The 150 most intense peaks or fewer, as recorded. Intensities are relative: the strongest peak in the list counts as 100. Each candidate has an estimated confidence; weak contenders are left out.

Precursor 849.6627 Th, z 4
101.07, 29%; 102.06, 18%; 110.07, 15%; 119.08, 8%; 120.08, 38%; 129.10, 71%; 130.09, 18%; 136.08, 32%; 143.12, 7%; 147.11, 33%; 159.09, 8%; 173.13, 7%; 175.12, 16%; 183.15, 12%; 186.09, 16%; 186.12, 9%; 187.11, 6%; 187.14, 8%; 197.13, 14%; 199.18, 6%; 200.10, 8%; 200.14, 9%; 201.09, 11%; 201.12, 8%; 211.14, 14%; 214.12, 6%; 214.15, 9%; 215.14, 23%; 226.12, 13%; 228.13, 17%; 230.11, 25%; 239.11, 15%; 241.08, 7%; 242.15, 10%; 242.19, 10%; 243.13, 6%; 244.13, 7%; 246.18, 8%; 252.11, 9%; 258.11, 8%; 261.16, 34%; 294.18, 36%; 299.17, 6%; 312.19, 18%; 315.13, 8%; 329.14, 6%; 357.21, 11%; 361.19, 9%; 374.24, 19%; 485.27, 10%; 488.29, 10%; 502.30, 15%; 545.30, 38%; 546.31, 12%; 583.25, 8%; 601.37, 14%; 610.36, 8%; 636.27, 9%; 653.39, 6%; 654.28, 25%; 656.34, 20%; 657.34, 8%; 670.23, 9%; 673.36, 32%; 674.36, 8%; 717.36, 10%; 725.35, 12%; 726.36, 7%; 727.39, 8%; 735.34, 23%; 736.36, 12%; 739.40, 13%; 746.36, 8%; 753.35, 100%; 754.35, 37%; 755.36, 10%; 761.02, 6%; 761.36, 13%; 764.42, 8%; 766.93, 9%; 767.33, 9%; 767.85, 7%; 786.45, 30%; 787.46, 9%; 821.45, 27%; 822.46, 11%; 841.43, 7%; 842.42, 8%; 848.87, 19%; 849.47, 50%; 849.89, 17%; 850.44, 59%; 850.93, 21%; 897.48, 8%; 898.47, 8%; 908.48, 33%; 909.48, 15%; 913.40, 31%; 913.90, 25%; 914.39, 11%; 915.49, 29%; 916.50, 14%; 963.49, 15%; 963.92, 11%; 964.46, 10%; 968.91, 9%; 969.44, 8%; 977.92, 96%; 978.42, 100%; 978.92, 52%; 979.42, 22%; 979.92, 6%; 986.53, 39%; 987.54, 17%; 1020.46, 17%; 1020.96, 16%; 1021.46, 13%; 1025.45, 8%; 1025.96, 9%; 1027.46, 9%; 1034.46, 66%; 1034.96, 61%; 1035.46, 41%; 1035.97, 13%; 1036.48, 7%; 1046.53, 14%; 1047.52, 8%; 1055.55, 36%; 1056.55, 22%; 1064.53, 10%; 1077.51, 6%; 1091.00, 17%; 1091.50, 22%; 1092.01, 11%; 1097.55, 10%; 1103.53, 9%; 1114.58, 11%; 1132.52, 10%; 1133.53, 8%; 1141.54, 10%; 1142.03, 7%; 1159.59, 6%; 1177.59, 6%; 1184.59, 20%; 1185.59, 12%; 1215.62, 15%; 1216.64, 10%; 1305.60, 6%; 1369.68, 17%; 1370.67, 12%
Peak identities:
101.07 imm. Q
102.06 imm. E
129.10 y1-H2O
130.09 y1-NH3
136.08 imm. Y
147.11 y1
242.19 b2
244.13 y2-NH3
261.16 y2
299.17 internal IQG
329.14 internal QAE
357.21 b3
374.24 y3
488.29 y4
545.30 y5
546.31 y5 iso1
656.34 y6-NH3
673.36 y6
674.36 y6 iso1
717.36 b6
761.36 b19^3
786.45 y7
787.46 y7 iso1
897.48 y8-H2O
898.47 y8-NH3
913.40 b15^2
913.90 b15^2 iso1
914.39 b15^2 iso2
915.49 y8
916.50 y8 iso1
968.91 b16-H2O^2
977.92 b16^2
978.42 b16^2 iso1
978.92 b16^2 iso2
979.42 b16^2 iso3
986.53 y9
987.54 y9 iso1
1025.45 b17-H2O^2
1034.46 b17^2
1034.96 b17^2 iso1
1035.46 b17^2 iso2
1035.97 b17^2 iso3
1091.00 b18^2
1091.50 b18^2 iso1
1092.01 b18^2 iso2
1097.55 y10-NH3
1114.58 y10
1132.52 b19-H2O^2
1141.54 b19^2
1215.62 y11
1216.64 y11 iso1
1305.60 b22^2
Hits:
1) LKN[+0.9840]SC[+57.0215]ISEEERDAYEELLTQAEIQGNINK, 99%
Calculated mass: 3394.6198 Da; Cleavages seen: 17 of 28; Protein's organism: Homo sapiens; Residues the ladder does not order: L1-K2, S4-I6, S7-E15

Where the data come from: Sampled organism(s): Homo sapiens. Sample details: material: liver tissue; method: LC-MS/MS, Q Exactive HF. Digestion enzyme: trypsin. Fragmentation | HCD.